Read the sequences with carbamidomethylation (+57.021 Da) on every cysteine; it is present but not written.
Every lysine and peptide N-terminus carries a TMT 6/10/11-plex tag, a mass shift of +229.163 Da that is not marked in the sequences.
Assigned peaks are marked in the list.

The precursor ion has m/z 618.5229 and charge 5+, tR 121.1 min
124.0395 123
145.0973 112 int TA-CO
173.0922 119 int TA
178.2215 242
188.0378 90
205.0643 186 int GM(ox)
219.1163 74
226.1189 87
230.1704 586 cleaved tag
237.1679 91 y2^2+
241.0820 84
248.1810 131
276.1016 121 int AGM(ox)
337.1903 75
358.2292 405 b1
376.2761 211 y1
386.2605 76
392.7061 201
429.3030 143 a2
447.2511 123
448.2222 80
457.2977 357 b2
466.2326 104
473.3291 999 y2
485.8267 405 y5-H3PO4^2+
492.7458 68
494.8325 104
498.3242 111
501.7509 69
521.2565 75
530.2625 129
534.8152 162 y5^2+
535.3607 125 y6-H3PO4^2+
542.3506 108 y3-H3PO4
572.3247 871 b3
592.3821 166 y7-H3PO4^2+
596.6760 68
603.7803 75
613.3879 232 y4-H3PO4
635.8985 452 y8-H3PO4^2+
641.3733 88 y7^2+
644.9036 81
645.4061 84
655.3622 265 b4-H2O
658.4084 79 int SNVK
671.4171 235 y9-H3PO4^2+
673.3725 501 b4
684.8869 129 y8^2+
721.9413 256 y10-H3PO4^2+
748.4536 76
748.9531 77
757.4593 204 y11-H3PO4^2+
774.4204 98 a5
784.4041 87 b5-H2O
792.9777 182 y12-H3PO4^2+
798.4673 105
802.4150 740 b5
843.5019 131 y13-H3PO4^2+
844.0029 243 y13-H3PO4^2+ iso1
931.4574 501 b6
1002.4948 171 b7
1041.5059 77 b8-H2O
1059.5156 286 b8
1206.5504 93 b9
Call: QVDTEEAGM(ox)VTAATASNVKAS(ph)PK
Confidence: 99%
Monoisotopic mass: 3087.5768 Da
Matched intensity: 80%
Bond coverage: 14 of 22
Source protein: PC4 and SFRS1-interacting protein (Psip1, Q99JF8)
Order not shown by the fragments: V10-A15, N17-V18, K19-S21

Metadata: Sample species: Mus musculus. Experimental condition: strain: mouse embryonic fibroblasts; material: cells; medium: 25 mM glucose medium; extract: Fe-NTA phosphopeptide enrichment; mixed genotypes: IRE1 knockout and IRE1 knockout with IRE1-HA re-expression. The peptides come from proteins digested with trypsin. The spectra come from Orbitrap Fusion Lumos, and fragmentation was by HCD.